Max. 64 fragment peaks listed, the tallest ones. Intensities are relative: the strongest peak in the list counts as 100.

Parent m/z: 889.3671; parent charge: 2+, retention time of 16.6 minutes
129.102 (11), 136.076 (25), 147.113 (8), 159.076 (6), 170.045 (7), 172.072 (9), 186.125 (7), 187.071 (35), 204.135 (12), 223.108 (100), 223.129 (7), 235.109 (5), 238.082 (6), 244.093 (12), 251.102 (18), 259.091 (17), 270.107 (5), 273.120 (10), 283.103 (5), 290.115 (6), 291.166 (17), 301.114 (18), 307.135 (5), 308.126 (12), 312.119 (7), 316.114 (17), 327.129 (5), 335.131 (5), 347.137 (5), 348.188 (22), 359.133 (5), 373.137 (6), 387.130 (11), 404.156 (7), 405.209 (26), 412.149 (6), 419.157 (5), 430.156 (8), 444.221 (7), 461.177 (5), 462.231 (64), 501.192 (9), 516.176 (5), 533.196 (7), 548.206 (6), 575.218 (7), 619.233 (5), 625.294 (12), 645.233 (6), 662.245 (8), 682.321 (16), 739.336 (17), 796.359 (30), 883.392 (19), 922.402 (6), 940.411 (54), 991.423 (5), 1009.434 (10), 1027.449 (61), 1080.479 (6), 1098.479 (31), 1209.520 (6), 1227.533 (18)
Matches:
* SYGGGEEASGSGGGYGGGSGK: 99%
Modified residues: none
Monoisotopic mass: 1776.7187 Da
Matched intensity: 83%
Cleavages seen: 17 of 20
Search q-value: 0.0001
Protein: Keratin, type I cytoskeletal 9 (KRT9, P35527)
Marked peaks:
* 129.10 = y1-18
* 136.08 = Imm-Y
* 147.11 = y1
* 159.08 = int AS
* 172.07 = int GGG
* 186.13 = y2-18
* 187.07 = int GE
* 204.14 = y2
* 223.11 = a2
* 244.09 = int GGE
* 251.10 = b2
* 259.09 = int EE
* 290.12 = b3-18
* 291.17 = y3
* 301.11 = int GGGE
* 308.13 = b3
* 316.11 = int GEE
* 347.14 = b4-18
* 348.19 = y4
* 373.14 = int GGEE
* 404.16 = b5-18
* 405.21 = y5
* 444.22 = y6-18
* 462.23 = y6
* 533.20 = b6-18
* 625.29 = y7
* 662.25 = b7-18
* 682.32 = y8
* 739.34 = y9
* 796.36 = y10
* 883.39 = y11
* 922.40 = y12-18
* 940.41 = y12
* 1009.43 = y13-18
* 1027.45 = y13
* 1080.48 = y14-18
* 1098.48 = y14
* 1209.52 = y15-18
* 1227.53 = y15

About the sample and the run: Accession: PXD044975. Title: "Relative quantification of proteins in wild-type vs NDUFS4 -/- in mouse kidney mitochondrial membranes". The sample material stems from Mus musculus. The sample: material: kidney mitochondrial membranes; genotype: Ndufs4 knockout (-/-); health: Leigh syndrome model; time: age 4-5 weeks. Proteins were subjected to digestion with trypsin. These are HCD spectra acquired on Q Exactive HF.